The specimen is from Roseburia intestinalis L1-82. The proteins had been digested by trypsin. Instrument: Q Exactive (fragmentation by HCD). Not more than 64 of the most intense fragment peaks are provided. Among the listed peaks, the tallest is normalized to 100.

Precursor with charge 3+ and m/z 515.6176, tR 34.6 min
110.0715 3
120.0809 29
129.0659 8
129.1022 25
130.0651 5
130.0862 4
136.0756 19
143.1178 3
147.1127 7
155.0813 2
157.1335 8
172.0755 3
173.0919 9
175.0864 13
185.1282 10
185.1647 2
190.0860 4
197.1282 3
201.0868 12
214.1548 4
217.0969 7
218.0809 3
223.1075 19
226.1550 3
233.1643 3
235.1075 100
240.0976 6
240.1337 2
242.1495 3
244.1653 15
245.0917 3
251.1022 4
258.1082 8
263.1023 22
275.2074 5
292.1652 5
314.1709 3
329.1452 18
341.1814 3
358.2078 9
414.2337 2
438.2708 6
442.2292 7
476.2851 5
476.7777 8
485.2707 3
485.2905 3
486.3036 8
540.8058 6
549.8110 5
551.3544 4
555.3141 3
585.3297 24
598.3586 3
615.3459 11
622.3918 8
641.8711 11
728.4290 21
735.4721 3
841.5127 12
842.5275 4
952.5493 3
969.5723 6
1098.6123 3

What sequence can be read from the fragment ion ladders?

The precursor has m/z 515.6176 and charge 3+, which gives a neutral mass of 1543.831 Da.

y series | from C-terminus | start H2O + H+ (19.018):
y1 147.1127: +128.0949 = K
y2 244.1653: +97.0526 = P
y3 358.2078: +114.0425 = N
y4 486.3036: +128.0958 = K
y5 615.3459: +129.0423 = E
y6 728.4290: +113.0831 = L/I
y7 841.5127: +113.0837 = L/I
y8 969.5723: +128.0596 = Q
y9 1098.6123: +129.0400 = E
Mass difference, last y ion to MH+: 446.23 = a gap that this step does not resolve

Sequence with mass gaps: <446.23>EQLLEKNPK. Any L could be I.

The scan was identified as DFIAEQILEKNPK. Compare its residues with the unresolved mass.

446.23: DFIA, 446.217 by calculation
Whole peptide: calculated 1543.825 Da, measured 1543.831.

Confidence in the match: 0.99
What each peak is: 120.0809: imm(F), 129.1022: y1-H2O, 130.0862: y1-NH3, 147.1127: y1, 157.1335: internal IA-CO, 173.0919: internal AE-CO, 185.1282: internal IA, 201.0868: internal AE, 214.1548: internal QI-CO, 226.1550: y2-H2O, 235.1075: a2, 240.0976: internal EQ-H2O, 242.1495: internal QI, 244.1653: y2, 245.0917: b2-H2O, 258.1082: internal EQ, 263.1023: b2, 314.1709: internal IAE, 329.1452: internal AEQ, 341.1814: y3-NH3, 358.2078: y3, 442.2292: internal IAEQ, 476.2851: y8-H2O^2, 476.7777: y8-NH3^2, 485.2707: internal LEKN, 485.2905: y8^2, 486.3036: y4, 540.8058: y9-H2O^2, 549.8110: y9^2, 585.3297: y10^2, 615.3459: y5, 641.8711: y11^2, 728.4290: y6, 841.5127: y7, 952.5493: y8-NH3, 969.5723: y8, 1098.6123: y9